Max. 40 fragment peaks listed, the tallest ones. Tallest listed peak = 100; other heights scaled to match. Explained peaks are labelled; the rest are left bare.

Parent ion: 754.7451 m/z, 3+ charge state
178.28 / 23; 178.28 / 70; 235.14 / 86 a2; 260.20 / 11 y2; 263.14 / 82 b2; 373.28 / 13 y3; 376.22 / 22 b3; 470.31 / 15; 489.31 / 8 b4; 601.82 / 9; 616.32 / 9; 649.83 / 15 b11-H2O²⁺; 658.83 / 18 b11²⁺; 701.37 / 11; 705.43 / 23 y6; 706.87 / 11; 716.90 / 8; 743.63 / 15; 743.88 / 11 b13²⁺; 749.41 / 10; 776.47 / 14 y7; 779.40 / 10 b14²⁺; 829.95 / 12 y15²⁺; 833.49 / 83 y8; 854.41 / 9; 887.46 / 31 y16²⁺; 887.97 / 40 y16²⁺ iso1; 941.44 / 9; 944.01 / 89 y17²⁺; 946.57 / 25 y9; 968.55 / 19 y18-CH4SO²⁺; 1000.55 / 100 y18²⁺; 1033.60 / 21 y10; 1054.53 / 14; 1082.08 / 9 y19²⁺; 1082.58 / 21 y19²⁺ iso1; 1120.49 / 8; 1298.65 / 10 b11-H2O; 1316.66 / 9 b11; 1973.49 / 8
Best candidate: VYIIDEVHM(+15.99)LSIGAFNALLK 0.99
Calculated mass: 2261.2130 Da
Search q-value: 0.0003
From protein: DNA polymerase III subunit tau (dnaX, P09122)
Protein's organism: Bacillus subtilis

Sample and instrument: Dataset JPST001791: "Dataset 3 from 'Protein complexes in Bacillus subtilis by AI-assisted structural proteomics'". The sample was taken from Bacillus subtilis subsp. subtilis str. 168. Cells crosslinked in suspension with DSSO, lysed; soluble proteome fractionated by protein SEC into pools; tryptic digestion; crosslinked peptides enriched by SCX and separated by peptide SEC; Orbitrap Fusion Lumos or Q Exactive HF LC-MS/MS. Sample details: strain: 168; material: cells, soluble proteome; treatment: in-cell crosslinking with DSSO; extract: crosslinked peptides enriched by cation exchange and size exclusion chromatography. The protein sample was treated with trypsin for digestion. Run on Orbitrap Fusion Lumos.